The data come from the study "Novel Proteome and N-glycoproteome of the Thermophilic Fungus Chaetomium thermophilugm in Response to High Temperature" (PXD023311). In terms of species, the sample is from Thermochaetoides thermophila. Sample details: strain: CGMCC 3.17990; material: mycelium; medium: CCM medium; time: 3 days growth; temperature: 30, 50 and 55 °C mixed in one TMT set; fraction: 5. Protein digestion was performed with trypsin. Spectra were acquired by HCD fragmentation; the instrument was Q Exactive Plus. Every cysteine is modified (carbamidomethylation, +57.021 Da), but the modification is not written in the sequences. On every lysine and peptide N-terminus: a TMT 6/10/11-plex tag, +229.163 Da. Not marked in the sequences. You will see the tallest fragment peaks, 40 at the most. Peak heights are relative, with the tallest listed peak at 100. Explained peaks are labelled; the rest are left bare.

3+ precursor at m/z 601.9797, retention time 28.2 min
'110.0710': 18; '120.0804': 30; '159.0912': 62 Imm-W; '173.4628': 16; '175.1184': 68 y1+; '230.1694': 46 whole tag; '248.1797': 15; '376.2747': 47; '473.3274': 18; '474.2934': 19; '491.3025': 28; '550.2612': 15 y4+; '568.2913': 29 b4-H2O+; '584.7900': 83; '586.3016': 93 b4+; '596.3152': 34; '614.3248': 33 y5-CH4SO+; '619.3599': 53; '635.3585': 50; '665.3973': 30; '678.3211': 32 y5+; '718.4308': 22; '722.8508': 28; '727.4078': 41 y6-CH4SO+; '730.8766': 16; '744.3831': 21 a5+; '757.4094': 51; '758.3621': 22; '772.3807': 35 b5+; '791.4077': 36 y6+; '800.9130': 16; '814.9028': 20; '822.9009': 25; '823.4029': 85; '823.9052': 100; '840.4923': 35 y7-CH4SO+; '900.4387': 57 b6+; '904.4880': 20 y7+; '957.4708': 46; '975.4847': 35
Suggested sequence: DGPSWQLLQLM[+15.9949]DR
Reliability: near certain, 99%
Calculated monoisotopic mass: 1802.9188 Da
Error: -0.9 ppm
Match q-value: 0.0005
Residues whose order the peaks leave open: D1-S4, L10-D12